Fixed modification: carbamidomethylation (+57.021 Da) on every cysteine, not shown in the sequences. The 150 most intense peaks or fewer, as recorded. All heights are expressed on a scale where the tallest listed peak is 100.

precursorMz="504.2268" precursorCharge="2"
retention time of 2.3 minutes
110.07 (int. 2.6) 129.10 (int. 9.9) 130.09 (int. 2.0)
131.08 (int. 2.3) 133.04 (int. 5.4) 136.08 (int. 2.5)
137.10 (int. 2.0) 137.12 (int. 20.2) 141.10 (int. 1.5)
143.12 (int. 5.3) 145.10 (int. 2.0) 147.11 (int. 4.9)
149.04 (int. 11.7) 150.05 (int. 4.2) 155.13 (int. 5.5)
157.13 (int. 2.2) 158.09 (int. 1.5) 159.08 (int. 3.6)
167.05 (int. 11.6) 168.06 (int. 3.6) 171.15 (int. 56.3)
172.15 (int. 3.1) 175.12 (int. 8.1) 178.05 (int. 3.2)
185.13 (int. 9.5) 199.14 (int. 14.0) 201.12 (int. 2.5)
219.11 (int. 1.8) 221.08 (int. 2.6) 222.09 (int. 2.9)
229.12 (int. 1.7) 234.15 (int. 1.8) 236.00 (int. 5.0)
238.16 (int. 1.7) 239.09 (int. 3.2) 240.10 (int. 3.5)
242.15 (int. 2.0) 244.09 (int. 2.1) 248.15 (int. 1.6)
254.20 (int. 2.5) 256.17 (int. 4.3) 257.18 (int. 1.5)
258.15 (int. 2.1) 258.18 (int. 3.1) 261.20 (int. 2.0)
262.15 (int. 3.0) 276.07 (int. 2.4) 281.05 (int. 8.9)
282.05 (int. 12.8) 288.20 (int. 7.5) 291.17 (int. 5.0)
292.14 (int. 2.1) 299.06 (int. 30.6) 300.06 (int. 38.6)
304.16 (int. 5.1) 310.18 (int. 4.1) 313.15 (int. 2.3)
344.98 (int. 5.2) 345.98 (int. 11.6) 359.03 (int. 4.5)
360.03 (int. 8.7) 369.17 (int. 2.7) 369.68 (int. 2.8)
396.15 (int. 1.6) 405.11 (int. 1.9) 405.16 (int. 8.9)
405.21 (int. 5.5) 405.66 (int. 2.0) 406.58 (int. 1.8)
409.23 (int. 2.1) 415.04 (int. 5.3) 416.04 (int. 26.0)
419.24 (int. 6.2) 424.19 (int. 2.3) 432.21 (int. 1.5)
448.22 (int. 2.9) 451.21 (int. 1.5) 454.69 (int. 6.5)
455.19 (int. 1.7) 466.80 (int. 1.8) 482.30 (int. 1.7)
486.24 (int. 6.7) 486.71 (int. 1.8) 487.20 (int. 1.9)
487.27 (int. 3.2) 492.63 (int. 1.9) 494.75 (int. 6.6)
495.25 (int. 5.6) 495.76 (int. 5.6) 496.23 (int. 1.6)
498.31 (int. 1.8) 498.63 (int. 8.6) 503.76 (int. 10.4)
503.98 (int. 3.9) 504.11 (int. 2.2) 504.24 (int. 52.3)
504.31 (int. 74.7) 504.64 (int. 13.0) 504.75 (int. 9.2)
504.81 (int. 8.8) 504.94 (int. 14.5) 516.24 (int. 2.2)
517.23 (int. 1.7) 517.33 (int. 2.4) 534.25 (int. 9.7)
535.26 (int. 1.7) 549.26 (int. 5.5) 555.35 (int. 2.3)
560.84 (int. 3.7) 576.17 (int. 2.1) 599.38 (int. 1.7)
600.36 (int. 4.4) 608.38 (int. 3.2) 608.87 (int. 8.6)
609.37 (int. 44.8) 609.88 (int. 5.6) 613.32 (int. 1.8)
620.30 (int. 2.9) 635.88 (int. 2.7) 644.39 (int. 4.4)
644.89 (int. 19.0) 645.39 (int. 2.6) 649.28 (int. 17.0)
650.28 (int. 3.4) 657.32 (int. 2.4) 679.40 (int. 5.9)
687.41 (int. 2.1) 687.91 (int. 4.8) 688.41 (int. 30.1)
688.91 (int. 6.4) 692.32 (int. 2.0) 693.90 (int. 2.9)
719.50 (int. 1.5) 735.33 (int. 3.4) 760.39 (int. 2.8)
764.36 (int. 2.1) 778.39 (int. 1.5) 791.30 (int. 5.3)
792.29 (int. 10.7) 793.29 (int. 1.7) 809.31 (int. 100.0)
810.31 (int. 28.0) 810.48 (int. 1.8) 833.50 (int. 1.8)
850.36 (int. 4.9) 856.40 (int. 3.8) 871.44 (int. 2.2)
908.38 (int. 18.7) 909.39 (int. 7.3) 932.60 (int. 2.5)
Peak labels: y1 +K at 147.11; y2 +S at 234.15; y3 +G at 291.17; y4 +N at 405.21; y5 +E at 534.25; y6 +D at 649.28; y7 +C at 809.31; y7(2+) at 405.16; y8 +V at 908.38; y8(2+) at 454.69; b2 +VV at 199.14; y1-H2O at 129.10; y1-NH3 at 130.09; y5-H2O at 516.24; y7-H2O at 791.30; y7-NH3 at 792.29; y7-H2O(2+) at 396.15; a2 at 171.15; int CDE at 405.11; imm(C(cam)) at 133.04; a2 isotope at 172.15; y7(2+) isotope at 405.66; y8(2+) isotope at 455.19; y5 isotope at 535.26; y6 isotope at 650.28; y7-NH3 isotope at 793.29; y7 isotope at 810.31; y8 isotope at 909.39
Proposed sequence: VVCDENGSK [99%]
PTMs: only the fixed ones; Precursor error: +0.1 ppm; Intensity explained: 30%; Residues the ladder does not order: none

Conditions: This one is from Homo sapiens. Recorded for this sample: strain: PC-3; material: cells; extract: streptavidin pull-down of APEX-biotinylated proteins; silac mix: light empty-vector APEX control and heavy APEX-G3BP1. Digestion was done with trypsin. Which instrument and fragmentation? Orbitrap Fusion Lumos and HCD.